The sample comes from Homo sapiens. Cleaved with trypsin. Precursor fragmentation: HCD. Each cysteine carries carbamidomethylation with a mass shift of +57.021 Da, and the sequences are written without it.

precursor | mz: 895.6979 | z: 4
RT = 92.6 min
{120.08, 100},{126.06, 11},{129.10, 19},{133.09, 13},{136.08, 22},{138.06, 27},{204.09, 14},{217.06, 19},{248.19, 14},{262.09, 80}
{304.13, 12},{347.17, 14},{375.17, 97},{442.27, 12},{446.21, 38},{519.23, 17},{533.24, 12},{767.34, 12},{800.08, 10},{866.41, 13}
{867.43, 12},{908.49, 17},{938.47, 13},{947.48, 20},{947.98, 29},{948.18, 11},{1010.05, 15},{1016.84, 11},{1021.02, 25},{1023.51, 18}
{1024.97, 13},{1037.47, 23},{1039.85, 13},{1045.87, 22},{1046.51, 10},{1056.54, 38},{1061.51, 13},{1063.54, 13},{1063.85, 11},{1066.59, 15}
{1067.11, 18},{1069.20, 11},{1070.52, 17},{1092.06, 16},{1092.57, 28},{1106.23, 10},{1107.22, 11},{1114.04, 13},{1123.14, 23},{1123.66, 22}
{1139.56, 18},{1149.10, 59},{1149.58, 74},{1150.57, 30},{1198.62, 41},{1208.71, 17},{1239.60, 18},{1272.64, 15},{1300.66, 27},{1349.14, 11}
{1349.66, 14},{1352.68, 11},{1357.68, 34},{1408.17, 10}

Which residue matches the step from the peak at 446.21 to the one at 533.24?
The residue matching the gap of 87.03 is serine (S), residue mass 87.03.

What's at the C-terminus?
Lysine, K.

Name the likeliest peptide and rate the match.
M(+15.99)NLASSFVNGFVNAAFGQDKLLTDDGNKWLYK
Assignment confidence: secure
Alternatives: none

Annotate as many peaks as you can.
Imm-F (120.08) | y1-H2O (129.10) | Imm-Y (136.08) | b2 (262.09) | a3 (347.17) | b3 (375.17) | b4 (446.21) | b5 (533.24) | b7 (767.34) | b8 (866.41) | y23+++ (867.43) | y7 (908.49) | y25+++ (938.47) | y16++ (947.48) | y16++ 13C (947.98) | y17++ (1021.02) | y8 (1023.51) | b10 (1037.47) | y18++ (1056.54) | y29+++ (1069.20) | y19++ (1092.06) | y19++ 13C (1092.57) | y20++ (1149.10) | y21++ (1198.62) | y10 (1239.60) | y23++ (1300.66) | y24-NH3++ (1349.14) | y11 (1352.68) | y24++ (1357.68)